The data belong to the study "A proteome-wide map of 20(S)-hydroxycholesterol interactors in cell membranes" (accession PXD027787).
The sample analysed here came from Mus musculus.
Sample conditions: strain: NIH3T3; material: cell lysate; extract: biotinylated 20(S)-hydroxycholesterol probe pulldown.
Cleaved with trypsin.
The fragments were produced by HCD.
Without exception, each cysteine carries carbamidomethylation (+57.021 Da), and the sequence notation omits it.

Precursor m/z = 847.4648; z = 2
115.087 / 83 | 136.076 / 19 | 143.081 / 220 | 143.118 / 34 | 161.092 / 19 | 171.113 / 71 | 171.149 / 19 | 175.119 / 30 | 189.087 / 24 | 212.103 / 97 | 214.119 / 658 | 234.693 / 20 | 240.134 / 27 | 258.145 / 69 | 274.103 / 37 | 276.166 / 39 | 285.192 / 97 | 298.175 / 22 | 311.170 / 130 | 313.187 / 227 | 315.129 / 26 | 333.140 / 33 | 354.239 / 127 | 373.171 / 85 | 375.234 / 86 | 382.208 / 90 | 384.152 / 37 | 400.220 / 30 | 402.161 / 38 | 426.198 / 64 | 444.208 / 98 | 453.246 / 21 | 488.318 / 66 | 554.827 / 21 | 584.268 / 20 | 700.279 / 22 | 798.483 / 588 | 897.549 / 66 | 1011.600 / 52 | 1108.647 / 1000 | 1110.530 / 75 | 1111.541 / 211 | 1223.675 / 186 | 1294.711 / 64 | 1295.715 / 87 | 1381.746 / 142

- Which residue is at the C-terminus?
  R, that is, arginine.

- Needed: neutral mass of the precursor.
  1692.915 Da. Working: subtract the proton mass 1.00728 from the m/z, then multiply by 2.

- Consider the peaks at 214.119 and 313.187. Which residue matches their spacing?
  Peak-to-peak difference 99.068; matches valine (V), residue mass 99.068.

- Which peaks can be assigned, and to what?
  y10 1108.647
b2 214.119
y7 798.483
b3 313.187
b1 143.081
y11 1223.675
y13 1381.746
internal-PNV 311.170
a3 285.192
internal-PN 212.103
b4-H2O 382.208
y12 13C 1295.715
y3 375.234
internal-VSAD 373.171
a1 115.087
internal-AV 171.113
internal-AVS 258.145
y4 488.318
y8 897.549
internal-DPNV 426.198
y12 1294.711
y9 1011.600
y2 276.166
internal-SAD 274.103
internal-AV-CO 143.118
b4 400.220
y1 175.119
internal-AVS-H2O 240.134
y10^2 554.827
b5-H2O 453.246

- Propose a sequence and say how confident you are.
  [+43.0058]-VAVSADPNVPNVIVTR [0.90]